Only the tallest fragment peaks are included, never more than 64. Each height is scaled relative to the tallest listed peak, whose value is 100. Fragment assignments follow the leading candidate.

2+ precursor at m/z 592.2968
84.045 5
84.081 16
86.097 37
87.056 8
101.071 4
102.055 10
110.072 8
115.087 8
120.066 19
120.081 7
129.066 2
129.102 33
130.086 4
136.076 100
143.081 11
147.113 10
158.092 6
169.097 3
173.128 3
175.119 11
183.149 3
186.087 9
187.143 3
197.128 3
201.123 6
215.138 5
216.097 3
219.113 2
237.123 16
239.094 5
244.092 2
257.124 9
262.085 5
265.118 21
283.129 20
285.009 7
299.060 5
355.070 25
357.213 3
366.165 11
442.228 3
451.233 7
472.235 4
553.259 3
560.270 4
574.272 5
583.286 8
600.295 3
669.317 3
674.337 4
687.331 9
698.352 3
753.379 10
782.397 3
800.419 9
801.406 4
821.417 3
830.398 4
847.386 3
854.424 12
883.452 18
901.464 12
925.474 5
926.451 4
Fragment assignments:
immonium E-H2O: 84.045
immonium K-NH3: 84.081
immonium L/I: 86.097
immonium Q: 101.071
y1-H2O: 102.055
y1: 120.066
immonium Y: 136.076
internal SI-CO: 173.128
internal IT-CO: 187.143
internal IT-H2O: 197.128
internal SI: 201.123
internal IT: 215.138
internal QS: 216.097
internal DQ: 244.092
y2-H2O: 265.118
y2: 283.129
b3: 357.213
y3-H2O: 366.165
b8-H2O^2: 442.228
b8^2: 451.233
b4: 472.235
prec-H2O^2: 583.286
b5: 600.295
b6-H2O: 669.317
b6: 687.331
b7-H2O: 782.397
b7: 800.419
b8-H2O: 883.452
b8: 901.464
Candidate peptides:
- KVEDQSITYT (99%)
Modified residues: none
Chemical formula: C51H82N12O20
Theoretical neutral mass: 1182.5768 Da
Mass error: +1.9 ppm
Intensity explained: 57%
Backbone bonds with an ion: 7 of 9
Organism: Homo sapiens
Termini: one end was not made by the enzyme
Order not shown by the fragments: K1-E3

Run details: Digestion of the proteins employed trypsin.